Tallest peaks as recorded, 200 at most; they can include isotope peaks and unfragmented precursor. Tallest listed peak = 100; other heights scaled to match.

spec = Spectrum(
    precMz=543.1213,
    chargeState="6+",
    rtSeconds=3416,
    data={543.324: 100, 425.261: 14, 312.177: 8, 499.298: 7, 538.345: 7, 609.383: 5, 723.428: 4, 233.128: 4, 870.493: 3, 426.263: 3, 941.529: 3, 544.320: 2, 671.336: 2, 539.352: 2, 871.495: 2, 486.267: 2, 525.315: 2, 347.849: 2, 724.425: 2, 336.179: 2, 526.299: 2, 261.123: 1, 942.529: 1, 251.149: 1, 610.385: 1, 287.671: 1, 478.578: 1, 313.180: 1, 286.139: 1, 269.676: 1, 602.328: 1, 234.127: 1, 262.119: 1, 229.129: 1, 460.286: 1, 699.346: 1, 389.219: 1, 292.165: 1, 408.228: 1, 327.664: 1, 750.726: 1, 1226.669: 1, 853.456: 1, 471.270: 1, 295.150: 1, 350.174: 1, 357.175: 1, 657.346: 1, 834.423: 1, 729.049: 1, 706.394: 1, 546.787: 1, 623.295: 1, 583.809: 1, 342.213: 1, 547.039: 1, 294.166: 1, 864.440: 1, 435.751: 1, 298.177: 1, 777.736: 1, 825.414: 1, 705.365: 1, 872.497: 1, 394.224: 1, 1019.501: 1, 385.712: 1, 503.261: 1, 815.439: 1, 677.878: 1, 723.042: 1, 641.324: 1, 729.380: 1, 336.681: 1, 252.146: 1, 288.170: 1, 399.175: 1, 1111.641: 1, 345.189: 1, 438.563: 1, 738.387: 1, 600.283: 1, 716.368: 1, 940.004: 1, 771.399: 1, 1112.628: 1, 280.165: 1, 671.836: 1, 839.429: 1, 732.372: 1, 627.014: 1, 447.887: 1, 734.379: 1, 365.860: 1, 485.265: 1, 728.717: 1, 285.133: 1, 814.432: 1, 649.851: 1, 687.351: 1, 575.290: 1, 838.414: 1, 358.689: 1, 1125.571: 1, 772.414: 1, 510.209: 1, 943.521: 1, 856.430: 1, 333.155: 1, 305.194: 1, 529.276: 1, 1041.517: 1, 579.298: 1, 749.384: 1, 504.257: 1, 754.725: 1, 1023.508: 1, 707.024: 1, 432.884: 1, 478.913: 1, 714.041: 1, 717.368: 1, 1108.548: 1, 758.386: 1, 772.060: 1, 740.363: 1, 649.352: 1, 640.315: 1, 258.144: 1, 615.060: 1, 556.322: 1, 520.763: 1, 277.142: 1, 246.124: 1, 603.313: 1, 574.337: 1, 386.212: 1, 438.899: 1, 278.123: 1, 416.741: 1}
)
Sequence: TAPYKNVNVQNFHISWKDGLAFNALIHR - high
Calculated monoisotopic mass: 3252.6945 Da | Error: -3.2 ppm | Explained intensity: 34% | Bond coverage: 11 of 27 | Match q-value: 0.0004 | Neutral mass: 3252.684 Da
Ions assigned: 312.18 -> y2, 425.26 -> y3, 538.35 -> y4, 269.68 -> y4 2+, 609.38 -> y5, 305.19 -> y5 2+, 723.43 -> y6, 870.49 -> y7, 435.75 -> y7 2+, 941.53 -> y8, 471.27 -> y8 2+, 1111.64 -> y10, 556.32 -> y10 2+, 1226.67 -> y11, 677.88 -> y12 2+, 814.43 -> y14 2+, 294.17 -> y2-H2O, 295.15 -> y2-NH3, 408.23 -> y3-NH3, 706.39 -> y6-NH3, 853.46 -> y7-NH3, 1125.57 -> y19-NH3 2+, 485.27 -> b9-H2O 2+, 233.13 -> internal PY-CO, 251.15 -> internal HI, 261.12 -> internal PY, 262.12 -> internal NF, 285.13 -> internal FH, 286.14 -> internal DGL, 292.17 -> internal YK, 333.16 -> internal AFN, 342.21 -> internal KNV, 357.18 -> internal DGLA, 389.22 -> internal PYK, 399.18 -> internal NFH, 503.26 -> internal PYKN, 602.33 -> internal PYKNV, 716.37 -> internal PYKNVN, 313.18 -> y2 13C, 426.26 -> y3 13C, 539.35 -> y4 13C, 610.39 -> y5 13C, 717.37 -> internal PYKNVN 13C, 724.43 -> y6 13C, 871.50 -> y7 13C, 872.50 -> y7 13C2, 942.53 -> y8 13C

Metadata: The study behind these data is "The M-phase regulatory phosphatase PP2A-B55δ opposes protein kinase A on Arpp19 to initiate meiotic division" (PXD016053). The sample under study is from Xenopus laevis. The peptides come from proteins digested with trypsin. Note that the instrument was Q Exactive Plus.